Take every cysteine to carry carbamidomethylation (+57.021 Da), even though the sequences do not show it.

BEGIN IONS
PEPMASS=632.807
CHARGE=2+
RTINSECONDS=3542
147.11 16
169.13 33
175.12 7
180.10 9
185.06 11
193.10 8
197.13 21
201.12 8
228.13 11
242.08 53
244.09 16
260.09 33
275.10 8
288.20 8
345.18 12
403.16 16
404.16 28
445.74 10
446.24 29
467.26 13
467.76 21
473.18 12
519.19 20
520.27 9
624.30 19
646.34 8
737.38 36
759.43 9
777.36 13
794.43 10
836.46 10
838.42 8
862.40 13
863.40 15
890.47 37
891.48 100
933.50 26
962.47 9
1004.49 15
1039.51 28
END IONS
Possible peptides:
#1 LM(ox)NLMQDVER (very likely)
PTMs: oxidation on M2; Matched intensity: 12%; Cleavages seen: 4 of 9; Protein: Procollagen galactosyltransferase 1 (COLGALT1, A5PK45); Organism: Bos taurus
What each peak is: 175.12 [y1], 197.13 [b2-CH4SO], 624.30 [precursor-NH3^2+], 777.36 [y6], 862.40 [b7], 1004.49 [y8]

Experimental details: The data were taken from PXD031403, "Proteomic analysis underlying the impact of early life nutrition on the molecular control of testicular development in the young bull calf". organism=Bos taurus. Experimental condition: material: testes parenchyma. The proteins underwent trypsin digestion. Data were collected with HCD fragmentation on Q Exactive.